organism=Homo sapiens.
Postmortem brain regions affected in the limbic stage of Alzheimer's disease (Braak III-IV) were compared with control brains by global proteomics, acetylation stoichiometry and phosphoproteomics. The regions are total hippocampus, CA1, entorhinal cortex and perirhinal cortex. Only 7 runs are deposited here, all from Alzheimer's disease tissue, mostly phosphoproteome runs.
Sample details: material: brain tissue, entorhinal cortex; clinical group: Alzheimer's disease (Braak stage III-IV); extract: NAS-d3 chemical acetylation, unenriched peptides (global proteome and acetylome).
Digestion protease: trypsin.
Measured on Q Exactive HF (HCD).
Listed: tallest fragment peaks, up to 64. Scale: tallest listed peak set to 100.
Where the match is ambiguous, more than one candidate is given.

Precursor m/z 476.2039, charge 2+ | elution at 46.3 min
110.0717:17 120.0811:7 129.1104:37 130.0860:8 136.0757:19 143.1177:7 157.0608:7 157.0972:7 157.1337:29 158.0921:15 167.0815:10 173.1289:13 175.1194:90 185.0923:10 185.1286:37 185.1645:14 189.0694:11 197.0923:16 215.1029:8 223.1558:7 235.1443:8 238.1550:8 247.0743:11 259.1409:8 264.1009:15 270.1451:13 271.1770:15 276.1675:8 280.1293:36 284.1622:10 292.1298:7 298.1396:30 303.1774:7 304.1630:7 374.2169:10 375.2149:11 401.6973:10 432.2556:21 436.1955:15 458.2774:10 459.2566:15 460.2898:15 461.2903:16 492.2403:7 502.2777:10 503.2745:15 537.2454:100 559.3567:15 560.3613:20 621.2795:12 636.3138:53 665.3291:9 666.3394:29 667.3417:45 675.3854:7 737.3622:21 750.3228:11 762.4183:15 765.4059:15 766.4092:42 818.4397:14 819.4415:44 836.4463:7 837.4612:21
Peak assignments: 175.12 y1 +R; 492.24 y3 +MW; 621.28 y4 +E; 750.32 y5 +E; 158.09 y1-NH3
Suggested sequence: NSEEMWR (probable)
Mods: none | Calculated monoisotopic mass: 950.3916 Da | Mass error: +1.7 ppm | Explained intensity: 11% | Bond coverage: 4 of 6 | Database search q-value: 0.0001 | Residues whose order the peaks leave open: N1-S2, M5-W6